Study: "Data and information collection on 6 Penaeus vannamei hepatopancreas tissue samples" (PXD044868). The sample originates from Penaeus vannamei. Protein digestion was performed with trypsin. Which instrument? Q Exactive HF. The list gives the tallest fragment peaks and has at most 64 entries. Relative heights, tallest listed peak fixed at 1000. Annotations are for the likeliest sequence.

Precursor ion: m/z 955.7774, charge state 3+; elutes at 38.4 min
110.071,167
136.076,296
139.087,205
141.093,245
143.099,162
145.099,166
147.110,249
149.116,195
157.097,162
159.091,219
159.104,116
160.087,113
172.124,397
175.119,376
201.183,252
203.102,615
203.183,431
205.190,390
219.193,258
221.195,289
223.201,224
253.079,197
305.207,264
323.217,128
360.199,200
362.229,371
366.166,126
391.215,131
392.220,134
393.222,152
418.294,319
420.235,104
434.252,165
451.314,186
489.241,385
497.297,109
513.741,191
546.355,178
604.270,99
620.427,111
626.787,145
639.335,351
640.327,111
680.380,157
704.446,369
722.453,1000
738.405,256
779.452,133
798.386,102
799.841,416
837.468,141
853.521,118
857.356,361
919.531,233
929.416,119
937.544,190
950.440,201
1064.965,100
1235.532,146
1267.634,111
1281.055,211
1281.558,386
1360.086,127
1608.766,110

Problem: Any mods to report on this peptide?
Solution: Yes, report an iTRAQ 8-plex tag on the N-terminus and carbamidomethylation on C10.

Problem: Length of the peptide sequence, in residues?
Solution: A total of 21 residues.

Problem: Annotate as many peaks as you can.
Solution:
y1 +R: 175.119
y3 +QG: 360.199
y4 +E: 489.241
y5 +D: 604.270
y8²⁺ +HER: 513.741
y10²⁺ +PE: 626.787
y12²⁺ +C(+57.02)W: 799.841
y13²⁺ +D: 857.356
b1 +(+304.21)-G: 362.229
b3 +YN: 639.335
b4 +V: 738.405
b5 +V: 837.468
b9: 1267.634
y10-NH3: 1235.532
a2: 497.297
H immonium: 110.071
Y immonium: 136.076
W immonium: 159.091

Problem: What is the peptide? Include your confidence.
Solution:
#1 (+304.21)-GYNVVSLDDC(+57.02)WPEHERDEQGR: near certain, 99%